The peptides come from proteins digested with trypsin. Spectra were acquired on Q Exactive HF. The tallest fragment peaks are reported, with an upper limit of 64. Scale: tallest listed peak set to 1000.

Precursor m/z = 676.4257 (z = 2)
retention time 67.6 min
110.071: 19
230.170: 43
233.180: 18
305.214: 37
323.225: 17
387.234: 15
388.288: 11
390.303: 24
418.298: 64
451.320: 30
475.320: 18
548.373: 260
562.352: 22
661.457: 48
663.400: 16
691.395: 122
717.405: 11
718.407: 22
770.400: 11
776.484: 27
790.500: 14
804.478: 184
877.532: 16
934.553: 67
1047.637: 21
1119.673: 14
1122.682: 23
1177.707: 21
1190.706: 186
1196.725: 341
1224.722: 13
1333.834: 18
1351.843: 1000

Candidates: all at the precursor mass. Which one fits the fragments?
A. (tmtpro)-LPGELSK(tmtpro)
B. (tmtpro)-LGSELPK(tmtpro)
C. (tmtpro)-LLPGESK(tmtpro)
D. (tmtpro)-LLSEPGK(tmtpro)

Selected: B, (tmtpro)-LGSELPK(tmtpro). Count of matched b and y ions: 3 for A, 11 for B, 3 for C and 3 for D.

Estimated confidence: very high, 99%
Fragment matches:
mz,ion
1351.843,parent
548.373,y2
804.478,b5
691.395,b4
934.553,y6
418.298,b1
661.457,y3
305.214,cleaved tag
451.320,y1
776.484,a5
390.303,a1
562.352,b3
475.320,b2
663.400,a4
877.532,y5
790.500,y4